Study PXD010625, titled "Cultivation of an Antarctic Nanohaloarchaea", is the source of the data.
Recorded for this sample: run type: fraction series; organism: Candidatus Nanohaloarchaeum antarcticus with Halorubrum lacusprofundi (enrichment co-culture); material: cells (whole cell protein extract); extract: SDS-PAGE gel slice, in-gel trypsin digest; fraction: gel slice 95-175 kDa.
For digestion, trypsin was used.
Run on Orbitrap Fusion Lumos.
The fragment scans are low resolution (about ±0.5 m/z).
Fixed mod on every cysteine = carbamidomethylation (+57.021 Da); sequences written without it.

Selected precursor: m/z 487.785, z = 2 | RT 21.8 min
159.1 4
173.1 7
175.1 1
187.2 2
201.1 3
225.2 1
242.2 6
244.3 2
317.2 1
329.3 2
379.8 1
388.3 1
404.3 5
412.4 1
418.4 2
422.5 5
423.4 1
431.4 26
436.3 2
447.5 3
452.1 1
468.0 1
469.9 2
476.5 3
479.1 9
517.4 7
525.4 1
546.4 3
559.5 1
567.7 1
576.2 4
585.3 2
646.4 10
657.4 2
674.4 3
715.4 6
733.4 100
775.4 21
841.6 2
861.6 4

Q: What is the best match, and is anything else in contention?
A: LKSELSAAR
Estimated probability: 99%

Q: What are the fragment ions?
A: 317.2 (y3), 404.3 (y4), 517.4 (y5), 646.4 (y6), 733.4 (y7), 861.6 (y8), 431.4 (y8 2+), 242.2 (b2), 715.4 (y7-H2O), 479.1 (parent-H2O 2+)

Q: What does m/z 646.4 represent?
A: m/z 646.4 corresponds to y6, i.e. the last 6 residues (ELSAAR), charge 1+.

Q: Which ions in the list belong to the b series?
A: b2.

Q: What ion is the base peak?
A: At m/z 733.4: y7, corresponding to the last 7 residues (SELSAAR), charge 1+.

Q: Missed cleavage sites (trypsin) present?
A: 1 (after K2).